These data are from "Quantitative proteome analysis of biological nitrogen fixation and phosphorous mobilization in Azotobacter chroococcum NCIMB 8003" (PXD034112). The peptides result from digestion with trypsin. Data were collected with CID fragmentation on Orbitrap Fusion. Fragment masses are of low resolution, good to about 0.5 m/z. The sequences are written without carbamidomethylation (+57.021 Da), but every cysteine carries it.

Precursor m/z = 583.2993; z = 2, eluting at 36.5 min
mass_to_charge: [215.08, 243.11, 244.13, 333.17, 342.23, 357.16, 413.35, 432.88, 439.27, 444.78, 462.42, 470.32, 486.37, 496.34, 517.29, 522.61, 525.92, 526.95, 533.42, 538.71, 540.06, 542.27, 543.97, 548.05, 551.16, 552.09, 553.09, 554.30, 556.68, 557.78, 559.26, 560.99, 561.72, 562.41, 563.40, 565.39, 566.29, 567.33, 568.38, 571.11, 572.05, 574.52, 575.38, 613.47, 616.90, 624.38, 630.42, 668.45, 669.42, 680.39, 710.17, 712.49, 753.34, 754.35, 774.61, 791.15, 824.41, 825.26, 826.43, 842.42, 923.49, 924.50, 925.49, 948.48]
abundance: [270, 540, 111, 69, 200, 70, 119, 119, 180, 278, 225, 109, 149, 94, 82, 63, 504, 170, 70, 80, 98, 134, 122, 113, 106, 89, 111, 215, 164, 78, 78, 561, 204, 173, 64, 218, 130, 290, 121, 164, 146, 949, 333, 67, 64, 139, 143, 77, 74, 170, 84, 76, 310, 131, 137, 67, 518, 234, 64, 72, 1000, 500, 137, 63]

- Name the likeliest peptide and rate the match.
  LEVAEQYDAK
Match confidence: secure, 99%

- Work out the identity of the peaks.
  - 333.17: y3
- 496.34: y4
- 624.38: y5
- 753.34: y6
- 824.41: y7
- 923.49: y8
- 462.42: y8++
- 243.11: b2
- 342.23: b3
- 413.35: b4
- 542.27: b5
- 948.48: b8
- 215.08: a2
- 574.52: precursor-H2O++
- 754.35: y6 isotope
- 825.26: y7 isotope
- 924.50: y8 isotope

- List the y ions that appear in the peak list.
  y3, y4, y5, y6, y7 and y8.